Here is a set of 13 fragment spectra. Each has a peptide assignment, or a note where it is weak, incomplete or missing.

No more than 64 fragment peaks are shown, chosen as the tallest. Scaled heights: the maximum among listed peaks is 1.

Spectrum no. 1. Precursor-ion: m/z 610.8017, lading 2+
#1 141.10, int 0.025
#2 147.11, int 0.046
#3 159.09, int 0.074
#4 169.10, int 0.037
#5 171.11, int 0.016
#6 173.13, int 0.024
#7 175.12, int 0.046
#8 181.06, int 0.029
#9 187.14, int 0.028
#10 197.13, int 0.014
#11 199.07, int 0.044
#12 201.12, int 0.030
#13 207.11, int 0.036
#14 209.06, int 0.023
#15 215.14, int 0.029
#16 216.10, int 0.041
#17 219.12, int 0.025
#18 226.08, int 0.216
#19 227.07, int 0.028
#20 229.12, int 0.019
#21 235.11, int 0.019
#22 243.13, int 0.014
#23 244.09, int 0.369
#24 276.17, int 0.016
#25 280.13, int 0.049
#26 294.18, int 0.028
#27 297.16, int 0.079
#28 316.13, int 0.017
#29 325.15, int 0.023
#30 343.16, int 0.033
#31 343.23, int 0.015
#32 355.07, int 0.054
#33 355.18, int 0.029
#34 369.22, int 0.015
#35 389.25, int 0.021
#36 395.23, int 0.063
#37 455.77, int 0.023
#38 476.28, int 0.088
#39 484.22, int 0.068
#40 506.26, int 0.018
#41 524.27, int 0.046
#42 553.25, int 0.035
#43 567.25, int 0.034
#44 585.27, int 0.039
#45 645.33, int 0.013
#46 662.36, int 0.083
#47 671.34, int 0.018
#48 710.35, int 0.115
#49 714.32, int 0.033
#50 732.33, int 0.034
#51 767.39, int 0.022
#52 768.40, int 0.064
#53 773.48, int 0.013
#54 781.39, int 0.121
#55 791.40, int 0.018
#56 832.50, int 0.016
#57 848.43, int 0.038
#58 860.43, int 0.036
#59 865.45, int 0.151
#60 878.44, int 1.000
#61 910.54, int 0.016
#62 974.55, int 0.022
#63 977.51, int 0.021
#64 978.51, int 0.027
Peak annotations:
147.11 → y1
294.18 → y2
395.23 → y3
524.27 → y4
710.35 → y5
781.39 → y6
878.44 → y7
977.51 → y8
244.09 → b2
343.16 → b3
506.26 → y4-H2O
860.43 → y7-H2O
226.08 → b2-H2O
227.07 → b2-NH3
325.15 → b3-H2O
216.10 → a2
141.10 → internal PA-CO
169.10 → internal PA
197.13 → internal VP
316.13 → internal WE
355.18 → internal PAW
484.22 → internal PAWE
585.27 → internal PAWET
732.33 → internal PAWETF
159.09 → W immonium
Suggested sequence: ENVPAWETFK
Estimated probability: 99%
Could also be: none
Bond coverage: 8 of 9
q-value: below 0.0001
Species: Mus musculus

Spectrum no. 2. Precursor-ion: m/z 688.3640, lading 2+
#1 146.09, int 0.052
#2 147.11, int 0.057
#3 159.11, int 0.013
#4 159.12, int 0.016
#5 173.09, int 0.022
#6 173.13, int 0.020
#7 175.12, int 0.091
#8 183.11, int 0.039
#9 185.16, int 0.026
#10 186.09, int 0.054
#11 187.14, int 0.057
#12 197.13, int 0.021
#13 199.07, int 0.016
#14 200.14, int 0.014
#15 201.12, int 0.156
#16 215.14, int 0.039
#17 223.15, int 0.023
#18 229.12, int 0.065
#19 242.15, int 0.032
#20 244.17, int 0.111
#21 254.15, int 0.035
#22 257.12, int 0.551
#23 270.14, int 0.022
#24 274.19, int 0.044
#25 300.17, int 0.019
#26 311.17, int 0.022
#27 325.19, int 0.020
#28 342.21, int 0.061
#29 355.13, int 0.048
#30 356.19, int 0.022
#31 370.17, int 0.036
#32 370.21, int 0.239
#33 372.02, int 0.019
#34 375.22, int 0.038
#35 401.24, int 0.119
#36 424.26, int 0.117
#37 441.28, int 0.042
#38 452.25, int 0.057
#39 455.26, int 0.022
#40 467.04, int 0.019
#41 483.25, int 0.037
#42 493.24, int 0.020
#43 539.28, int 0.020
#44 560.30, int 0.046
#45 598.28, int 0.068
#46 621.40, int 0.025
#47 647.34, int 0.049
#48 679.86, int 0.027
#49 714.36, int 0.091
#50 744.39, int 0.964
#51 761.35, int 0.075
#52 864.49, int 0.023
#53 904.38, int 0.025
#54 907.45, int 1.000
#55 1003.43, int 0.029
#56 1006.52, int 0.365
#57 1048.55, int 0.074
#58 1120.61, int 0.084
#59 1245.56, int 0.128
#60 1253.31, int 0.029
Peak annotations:
147.11 → y1
375.22 → y3
560.30 → y6
647.34 → y7
744.39 → y8
907.45 → y9
1006.52 → y10
257.12 → b3
370.21 → b4
452.25 → b5-NH3
342.21 → a4
186.09 → internal GQ
201.12 → internal LD-CO
229.12 → internal LD
242.15 → internal QL
370.17 → internal PSGGA
483.25 → internal PSGGAL
Suggested sequence: AGQLVYPSGGALDK
Estimated probability: 99%
Could also be: none
Bond coverage: 8 of 13
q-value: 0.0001
Species: Mus musculus

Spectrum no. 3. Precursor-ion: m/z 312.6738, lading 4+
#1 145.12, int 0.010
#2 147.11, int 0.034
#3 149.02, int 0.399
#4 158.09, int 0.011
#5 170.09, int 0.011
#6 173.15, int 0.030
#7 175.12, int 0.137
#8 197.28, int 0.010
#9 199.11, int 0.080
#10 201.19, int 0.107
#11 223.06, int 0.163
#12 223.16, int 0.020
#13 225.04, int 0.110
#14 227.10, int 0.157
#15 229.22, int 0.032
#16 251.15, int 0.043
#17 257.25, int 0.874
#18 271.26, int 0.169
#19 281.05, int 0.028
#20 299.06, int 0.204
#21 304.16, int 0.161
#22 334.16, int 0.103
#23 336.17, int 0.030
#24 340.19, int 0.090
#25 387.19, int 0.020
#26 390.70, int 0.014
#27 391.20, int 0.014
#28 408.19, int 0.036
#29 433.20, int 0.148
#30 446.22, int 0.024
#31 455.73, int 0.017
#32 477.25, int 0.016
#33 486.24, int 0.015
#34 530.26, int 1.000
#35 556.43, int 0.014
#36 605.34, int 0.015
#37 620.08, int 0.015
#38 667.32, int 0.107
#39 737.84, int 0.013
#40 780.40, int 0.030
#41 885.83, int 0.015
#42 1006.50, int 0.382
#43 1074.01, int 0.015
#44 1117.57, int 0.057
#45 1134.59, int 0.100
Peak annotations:
175.12 → y1
304.16 → y2
433.20 → y3
530.26 → y4
667.32 → y5
334.16 → y5^2+
780.40 → y6
390.70 → y6^2+
1006.50 → y8
336.17 → y8^3+
1134.59 → y9
158.09 → y1-NH3
446.22 → y7-H2O^2+
1117.57 → y9-NH3
199.11 → internal PE-CO
223.16 → internal IH-CO
227.10 → internal PE
251.15 → internal IH
340.19 → internal PEI
477.25 → internal PEIH
391.20 → y6^2+ 13C
Suggested sequence: IKPEIHPEER
Estimated probability: 99%
Could also be: none
Bond coverage: 8 of 9
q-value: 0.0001
Species: Mus musculus

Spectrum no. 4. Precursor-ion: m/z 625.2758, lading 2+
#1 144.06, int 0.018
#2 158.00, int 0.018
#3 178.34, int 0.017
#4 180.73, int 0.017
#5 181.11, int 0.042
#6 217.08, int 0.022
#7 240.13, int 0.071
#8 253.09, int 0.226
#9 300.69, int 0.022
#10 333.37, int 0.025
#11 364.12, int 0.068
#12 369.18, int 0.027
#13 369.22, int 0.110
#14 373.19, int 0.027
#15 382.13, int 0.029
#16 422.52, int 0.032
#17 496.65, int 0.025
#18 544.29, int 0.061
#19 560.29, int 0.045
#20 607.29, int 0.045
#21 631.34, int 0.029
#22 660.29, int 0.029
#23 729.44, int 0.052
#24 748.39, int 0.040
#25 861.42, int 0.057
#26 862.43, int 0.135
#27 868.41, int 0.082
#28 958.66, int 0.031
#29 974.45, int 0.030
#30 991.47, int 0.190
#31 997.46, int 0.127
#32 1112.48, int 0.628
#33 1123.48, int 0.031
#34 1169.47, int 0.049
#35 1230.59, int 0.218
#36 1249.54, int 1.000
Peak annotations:
868.41 → y7
997.46 → y8
1112.48 → y9
253.09 → b2
382.13 → b3
373.19 → y3-NH3
364.12 → b3-H2O
1249.54 → precursor
Suggested sequence: HDETEFTSQR
Estimated probability: 90%
Could also be: none
Bond coverage: 3 of 9
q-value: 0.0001
Species: Mus musculus

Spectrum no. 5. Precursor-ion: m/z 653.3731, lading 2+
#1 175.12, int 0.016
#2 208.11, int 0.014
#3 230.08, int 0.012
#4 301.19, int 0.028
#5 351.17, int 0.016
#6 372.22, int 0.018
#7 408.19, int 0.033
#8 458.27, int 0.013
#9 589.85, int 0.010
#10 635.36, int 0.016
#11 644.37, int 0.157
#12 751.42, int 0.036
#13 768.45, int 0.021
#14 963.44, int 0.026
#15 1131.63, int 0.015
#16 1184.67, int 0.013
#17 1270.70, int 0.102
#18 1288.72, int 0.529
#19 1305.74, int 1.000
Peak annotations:
175.12 → y1
458.27 → y4
768.45 → y7
1131.63 → b12
751.42 → y7-NH3
208.11 → b2-H2O
351.17 → b4-NH3
408.19 → b5-NH3
644.37 → precursor-H2O^2+
1305.74 → precursor
Suggested sequence: QPAAGLPGRPVSR
Estimated probability: 90%
Could also be: none
Bond coverage: 3 of 12
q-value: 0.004
Species: Mus musculus

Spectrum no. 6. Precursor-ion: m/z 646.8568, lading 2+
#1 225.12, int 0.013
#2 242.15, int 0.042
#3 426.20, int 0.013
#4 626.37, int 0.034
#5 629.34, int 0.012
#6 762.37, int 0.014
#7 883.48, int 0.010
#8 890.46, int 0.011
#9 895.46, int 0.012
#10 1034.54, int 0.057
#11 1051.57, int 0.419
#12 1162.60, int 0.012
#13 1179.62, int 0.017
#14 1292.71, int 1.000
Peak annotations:
626.37 → y5
883.48 → y8
1051.57 → y10
1179.62 → y11
242.15 → b2
1034.54 → y10-NH3
1162.60 → y11-NH3
225.12 → b2-NH3
1292.71 → precursor
426.20 → internal PAGAE
Suggested sequence: LQPAGAEPTRPR
Estimated probability: 90%
Could also be: none
Bond coverage: 4 of 11
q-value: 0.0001
Species: Mus musculus

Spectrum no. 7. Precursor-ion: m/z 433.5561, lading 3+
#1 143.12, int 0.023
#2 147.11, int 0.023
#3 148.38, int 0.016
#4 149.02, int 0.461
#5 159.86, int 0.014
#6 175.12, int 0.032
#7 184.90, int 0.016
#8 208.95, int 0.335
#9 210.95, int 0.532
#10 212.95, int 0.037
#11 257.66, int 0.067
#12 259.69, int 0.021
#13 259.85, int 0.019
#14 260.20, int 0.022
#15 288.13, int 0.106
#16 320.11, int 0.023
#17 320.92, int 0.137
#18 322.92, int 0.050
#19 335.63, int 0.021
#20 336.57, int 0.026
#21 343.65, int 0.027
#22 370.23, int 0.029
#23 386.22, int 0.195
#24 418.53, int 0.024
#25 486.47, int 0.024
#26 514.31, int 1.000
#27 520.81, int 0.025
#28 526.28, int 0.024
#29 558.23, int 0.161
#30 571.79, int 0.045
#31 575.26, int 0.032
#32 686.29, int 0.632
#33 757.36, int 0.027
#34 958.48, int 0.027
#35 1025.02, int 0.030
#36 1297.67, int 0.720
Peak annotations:
147.11 → y1
514.31 → y4
257.66 → y4^2+
558.23 → b5
686.29 → b6
343.65 → b6^2+
Suggested sequence: NDRGDQVPNRK
Estimated probability: 90%
Could also be: none
Bond coverage: 4 of 10
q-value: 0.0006
Species: Mus musculus

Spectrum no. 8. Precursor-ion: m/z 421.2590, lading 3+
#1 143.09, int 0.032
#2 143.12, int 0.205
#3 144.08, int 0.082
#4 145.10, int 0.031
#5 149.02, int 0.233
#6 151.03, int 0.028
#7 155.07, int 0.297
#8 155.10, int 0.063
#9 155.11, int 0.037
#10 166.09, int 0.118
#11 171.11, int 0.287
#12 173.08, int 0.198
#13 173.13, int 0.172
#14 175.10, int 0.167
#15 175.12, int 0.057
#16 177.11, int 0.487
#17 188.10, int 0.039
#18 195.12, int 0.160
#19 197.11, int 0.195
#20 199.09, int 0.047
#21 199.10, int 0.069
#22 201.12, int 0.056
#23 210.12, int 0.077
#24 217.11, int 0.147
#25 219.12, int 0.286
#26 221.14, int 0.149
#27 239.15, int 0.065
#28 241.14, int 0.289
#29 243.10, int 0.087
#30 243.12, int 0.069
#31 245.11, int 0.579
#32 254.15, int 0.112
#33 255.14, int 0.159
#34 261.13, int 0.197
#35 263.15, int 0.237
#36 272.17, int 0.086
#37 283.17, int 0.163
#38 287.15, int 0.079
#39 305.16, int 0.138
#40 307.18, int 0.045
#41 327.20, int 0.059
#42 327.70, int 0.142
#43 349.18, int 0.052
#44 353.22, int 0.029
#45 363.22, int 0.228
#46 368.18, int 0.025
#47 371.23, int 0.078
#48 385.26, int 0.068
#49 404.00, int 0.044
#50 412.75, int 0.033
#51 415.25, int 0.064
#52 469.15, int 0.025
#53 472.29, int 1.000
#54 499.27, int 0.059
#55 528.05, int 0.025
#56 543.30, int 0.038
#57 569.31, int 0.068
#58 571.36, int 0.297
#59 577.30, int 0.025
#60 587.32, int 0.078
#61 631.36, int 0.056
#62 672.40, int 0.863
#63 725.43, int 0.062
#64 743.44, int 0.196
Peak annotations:
725.43 → y6
363.22 → y6^2+
412.75 → y7^2+
415.25 → precursor-H2O^3+
Suggested sequence: LNLPVPDRIPK
Estimated probability: 60%
Could also be: none

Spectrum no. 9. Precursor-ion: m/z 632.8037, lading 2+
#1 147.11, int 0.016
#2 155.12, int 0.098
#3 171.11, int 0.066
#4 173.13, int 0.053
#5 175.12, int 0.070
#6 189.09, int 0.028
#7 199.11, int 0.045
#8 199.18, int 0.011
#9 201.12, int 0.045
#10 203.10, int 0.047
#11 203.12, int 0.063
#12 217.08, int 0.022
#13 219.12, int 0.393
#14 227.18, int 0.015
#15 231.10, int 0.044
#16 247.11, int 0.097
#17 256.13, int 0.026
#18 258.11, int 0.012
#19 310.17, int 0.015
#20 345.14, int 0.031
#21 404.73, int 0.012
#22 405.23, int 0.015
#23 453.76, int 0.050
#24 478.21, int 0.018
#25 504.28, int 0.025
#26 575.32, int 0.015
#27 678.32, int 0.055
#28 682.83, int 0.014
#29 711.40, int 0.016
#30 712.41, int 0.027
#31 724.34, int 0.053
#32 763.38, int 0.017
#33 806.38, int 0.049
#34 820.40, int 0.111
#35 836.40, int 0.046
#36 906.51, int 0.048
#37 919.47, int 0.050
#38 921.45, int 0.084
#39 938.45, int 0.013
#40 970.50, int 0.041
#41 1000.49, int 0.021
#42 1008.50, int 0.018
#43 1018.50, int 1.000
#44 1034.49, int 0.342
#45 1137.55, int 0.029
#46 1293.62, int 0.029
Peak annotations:
175.12 → y1
504.28 → y4
575.32 → y5
763.38 → y7
820.40 → y8
921.45 → y9
1018.50 → y10
247.11 → b2
1000.49 → y10-H2O
219.12 → a2
171.11 → internal PT-CO
173.13 → internal SL-CO
199.11 → internal PT
201.12 → internal SL
256.13 → internal PTG
Suggested sequence: M(+15.99)VPTGMGASLER
Estimated probability: 99%
Could also be: none
Bond coverage: 7 of 11
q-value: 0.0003
Species: Mus musculus

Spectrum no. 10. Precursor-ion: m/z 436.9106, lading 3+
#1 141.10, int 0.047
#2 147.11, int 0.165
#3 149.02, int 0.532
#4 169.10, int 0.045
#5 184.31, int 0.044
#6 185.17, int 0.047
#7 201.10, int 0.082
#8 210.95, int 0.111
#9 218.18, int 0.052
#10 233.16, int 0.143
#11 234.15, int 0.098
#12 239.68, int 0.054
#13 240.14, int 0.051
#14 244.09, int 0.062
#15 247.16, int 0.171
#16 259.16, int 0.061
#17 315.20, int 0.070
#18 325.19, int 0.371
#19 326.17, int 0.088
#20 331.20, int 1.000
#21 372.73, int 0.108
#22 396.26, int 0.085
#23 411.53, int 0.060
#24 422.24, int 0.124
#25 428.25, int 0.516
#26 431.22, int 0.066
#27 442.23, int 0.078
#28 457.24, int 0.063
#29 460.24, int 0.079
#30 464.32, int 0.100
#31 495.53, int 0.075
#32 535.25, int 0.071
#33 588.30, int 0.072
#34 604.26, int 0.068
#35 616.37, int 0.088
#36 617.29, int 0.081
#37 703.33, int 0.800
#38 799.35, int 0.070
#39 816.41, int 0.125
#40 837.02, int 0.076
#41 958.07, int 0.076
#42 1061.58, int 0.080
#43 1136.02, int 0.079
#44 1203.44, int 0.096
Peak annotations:
147.11 → y1
460.24 → y4
816.41 → y8
457.24 → y9^2+
396.26 → b4
247.16 → b5^2+
442.23 → y4-H2O
Suggested sequence: GLPKPTASPTPDK
Estimated probability: 90%
Could also be: none
Bond coverage: 4 of 12
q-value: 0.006
Species: Mus musculus

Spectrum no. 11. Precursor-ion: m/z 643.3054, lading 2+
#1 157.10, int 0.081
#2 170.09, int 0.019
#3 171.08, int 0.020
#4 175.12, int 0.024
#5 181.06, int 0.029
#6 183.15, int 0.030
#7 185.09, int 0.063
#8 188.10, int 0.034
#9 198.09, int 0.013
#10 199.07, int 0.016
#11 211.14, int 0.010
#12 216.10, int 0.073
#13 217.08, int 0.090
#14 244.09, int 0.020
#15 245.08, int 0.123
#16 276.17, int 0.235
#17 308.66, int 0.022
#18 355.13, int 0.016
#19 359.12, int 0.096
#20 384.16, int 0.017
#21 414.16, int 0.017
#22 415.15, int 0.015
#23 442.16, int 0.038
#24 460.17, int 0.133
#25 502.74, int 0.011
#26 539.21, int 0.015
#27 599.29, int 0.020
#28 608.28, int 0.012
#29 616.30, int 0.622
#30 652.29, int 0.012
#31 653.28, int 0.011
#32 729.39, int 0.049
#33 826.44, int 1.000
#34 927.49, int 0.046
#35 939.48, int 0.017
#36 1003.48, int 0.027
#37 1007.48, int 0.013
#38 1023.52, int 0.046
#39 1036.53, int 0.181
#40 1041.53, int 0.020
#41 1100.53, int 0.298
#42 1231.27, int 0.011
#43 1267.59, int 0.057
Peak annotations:
175.12 → y1
276.17 → y2
616.30 → y5
308.66 → y5^2+
729.39 → y6
826.44 → y7
927.49 → y8
1041.53 → y9
245.08 → b2
359.12 → b3
460.17 → b4
1023.52 → y9-H2O
442.16 → b4-H2O
539.21 → b5-H2O
652.29 → b6-H2O
653.28 → b6-NH3
217.08 → a2
183.15 → internal PI-CO
188.10 → internal NT-CO
198.09 → internal NT-H2O
211.14 → internal PI
216.10 → internal NT
244.09 → internal EN
Suggested sequence: DENTPIPQDTR
Estimated probability: 99%
Could also be: none
Bond coverage: 7 of 10
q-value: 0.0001
Species: Mus musculus

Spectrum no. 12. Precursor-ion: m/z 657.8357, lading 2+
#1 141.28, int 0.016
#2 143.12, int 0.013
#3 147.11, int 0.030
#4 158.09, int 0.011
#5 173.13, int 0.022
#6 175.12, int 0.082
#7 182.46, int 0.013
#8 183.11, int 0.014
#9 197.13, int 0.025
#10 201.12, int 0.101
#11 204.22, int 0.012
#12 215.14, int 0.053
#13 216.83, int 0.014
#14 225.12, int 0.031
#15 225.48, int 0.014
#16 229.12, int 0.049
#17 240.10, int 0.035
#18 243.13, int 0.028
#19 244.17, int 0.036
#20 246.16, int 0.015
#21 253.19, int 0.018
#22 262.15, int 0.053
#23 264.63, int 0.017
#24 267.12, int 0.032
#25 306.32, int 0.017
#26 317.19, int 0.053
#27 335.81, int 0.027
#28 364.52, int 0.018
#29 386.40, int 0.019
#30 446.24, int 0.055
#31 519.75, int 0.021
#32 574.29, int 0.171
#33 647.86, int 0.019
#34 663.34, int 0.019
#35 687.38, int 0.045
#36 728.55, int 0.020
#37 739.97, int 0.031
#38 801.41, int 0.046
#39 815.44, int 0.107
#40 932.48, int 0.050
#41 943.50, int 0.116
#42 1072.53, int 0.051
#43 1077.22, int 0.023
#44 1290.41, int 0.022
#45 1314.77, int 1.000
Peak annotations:
175.12 → y1
246.16 → y2
317.19 → y3
446.24 → y4
574.29 → y5
687.38 → y6
815.44 → y7
943.50 → y8
1072.53 → y9
243.13 → b2
158.09 → y1-NH3
225.12 → b2-H2O
215.14 → a2
Suggested sequence: ELEQQLQEAAR
Estimated probability: 99%
Could also be: none
Bond coverage: 9 of 10
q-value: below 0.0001
Species: Mus musculus

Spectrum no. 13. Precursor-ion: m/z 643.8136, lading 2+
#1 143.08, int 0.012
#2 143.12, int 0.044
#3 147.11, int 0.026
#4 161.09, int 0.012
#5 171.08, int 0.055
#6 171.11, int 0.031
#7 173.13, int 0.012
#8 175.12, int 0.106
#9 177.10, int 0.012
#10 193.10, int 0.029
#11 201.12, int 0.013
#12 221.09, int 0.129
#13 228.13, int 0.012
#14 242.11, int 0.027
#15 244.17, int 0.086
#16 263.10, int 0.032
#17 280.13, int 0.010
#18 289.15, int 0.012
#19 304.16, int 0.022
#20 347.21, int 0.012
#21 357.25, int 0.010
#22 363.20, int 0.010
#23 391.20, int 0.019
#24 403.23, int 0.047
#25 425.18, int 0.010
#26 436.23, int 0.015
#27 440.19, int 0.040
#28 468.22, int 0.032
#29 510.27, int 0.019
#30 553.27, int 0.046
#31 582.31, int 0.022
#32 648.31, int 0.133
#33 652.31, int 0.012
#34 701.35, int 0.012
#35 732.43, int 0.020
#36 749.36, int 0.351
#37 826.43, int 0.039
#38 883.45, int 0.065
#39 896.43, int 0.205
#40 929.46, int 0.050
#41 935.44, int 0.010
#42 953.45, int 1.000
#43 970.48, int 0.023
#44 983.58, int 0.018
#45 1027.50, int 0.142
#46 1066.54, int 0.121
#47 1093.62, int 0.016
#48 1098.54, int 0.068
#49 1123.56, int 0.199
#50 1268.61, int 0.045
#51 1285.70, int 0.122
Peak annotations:
175.12 → y1
304.16 → y2
403.23 → y3
648.31 → y5
749.36 → y6
896.43 → y7
953.45 → y8
1066.54 → y9
1123.56 → y10
221.09 → b2
391.20 → b4
935.44 → y8-H2O
468.22 → y8-H2O^2+
553.27 → y10-H2O^2+
193.10 → a2
363.20 → a4
143.12 → internal GI-CO
171.11 → internal GI
228.13 → internal GIG
Suggested sequence: YGIGFTNMVER
Estimated probability: 99%
Could also be: none
Bond coverage: 9 of 10
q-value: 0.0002
Species: Mus musculus

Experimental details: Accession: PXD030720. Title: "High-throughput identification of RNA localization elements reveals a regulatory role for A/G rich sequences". Source organism: Mus musculus. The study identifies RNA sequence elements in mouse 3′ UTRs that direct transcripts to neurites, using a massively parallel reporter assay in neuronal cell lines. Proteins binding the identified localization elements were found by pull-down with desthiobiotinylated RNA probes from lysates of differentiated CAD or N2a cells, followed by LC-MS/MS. Proteins were proteolysed with trypsin. Data were collected on Q Exactive HF. Fragment m/z values are singly charged equivalents where a charge could be assigned, and as recorded otherwise.